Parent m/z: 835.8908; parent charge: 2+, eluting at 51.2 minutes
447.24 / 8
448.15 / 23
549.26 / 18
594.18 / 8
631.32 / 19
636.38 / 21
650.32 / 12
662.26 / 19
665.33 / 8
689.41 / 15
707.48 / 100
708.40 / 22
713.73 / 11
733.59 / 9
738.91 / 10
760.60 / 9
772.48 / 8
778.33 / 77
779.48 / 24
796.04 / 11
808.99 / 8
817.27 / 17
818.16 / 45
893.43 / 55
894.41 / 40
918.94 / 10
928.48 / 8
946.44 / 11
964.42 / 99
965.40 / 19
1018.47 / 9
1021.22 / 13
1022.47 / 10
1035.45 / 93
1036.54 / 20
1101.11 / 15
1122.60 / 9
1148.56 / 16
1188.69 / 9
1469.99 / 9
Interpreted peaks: 549.26 y5+, 650.32 y6+, 893.43 y9+, 447.24 y9++, 964.42 y10+, 1035.45 y11+, 1148.56 y12+, 636.38 b5+, 1122.60 b11+, 1018.47 y11-NH3+, 631.32 y13-H2O++, 689.41 b6-H2O+ or y7-H2O+, 707.48 y7+ or b6+, 778.33 y8+ or b7+, 946.44 b9-H2O+ or y10-H2O+, 894.41 y9+ iso1, 965.40 y10+ iso1, 1036.54 y11+ iso1
Best candidate: LYDMLAADAGTSSE(me)GR (leaning, 75%)

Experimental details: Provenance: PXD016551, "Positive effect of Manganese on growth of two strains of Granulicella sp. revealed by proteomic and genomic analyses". The sample was sourced from Granulicella sp. Conditions of this sample: strain: WH15; genome: CP042596; material: cells (cytosolic protein extract); time: day 4 of growth; medium: PSYL5 medium. Peptides were generated by digestion with trypsin. The measurements used LTQ Orbitrap Velos as the mass spectrometer and CID for fragmentation. Fragments were measured at unit resolution, so match them within 0.5 m/z.